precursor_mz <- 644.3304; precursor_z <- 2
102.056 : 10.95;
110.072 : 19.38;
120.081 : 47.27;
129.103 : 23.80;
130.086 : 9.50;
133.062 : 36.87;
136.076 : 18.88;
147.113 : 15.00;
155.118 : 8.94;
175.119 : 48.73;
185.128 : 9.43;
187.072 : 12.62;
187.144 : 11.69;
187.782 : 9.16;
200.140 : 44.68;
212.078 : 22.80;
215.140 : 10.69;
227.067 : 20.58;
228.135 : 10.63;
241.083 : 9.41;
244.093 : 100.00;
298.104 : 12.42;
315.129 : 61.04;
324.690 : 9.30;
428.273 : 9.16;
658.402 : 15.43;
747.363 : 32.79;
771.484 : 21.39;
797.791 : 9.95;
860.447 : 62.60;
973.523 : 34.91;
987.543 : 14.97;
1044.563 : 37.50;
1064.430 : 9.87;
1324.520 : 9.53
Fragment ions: 102.056 Imm-E, 175.119 y1, 185.128 internal AL, 187.144 internal TL-28, 200.140 internal LN-28, 215.140 internal TL, 227.067 b2-17, 228.135 internal LN, 244.093 b2, 298.104 b3-17, 315.129 b3, 747.363 y6, 860.447 y7, 973.523 y8, 1044.563 y9
Putative peptide: DQALLNETLDR
Confidence in the match: 99%
PTMs: none
Monoisotopic mass: 1286.6466 Da
Cleavages seen: 5 of 10
Organism: Bacillus subtilis
Observed mass: 1286.646 Da
Order not fixed by the main ion series: D1-Q2, N6-D10

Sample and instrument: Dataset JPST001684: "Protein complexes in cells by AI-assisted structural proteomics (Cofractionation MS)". The sample is from Bacillus subtilis subsp. subtilis str. 168. The sample was digested using trypsin. The mass spectrometer was Q Exactive.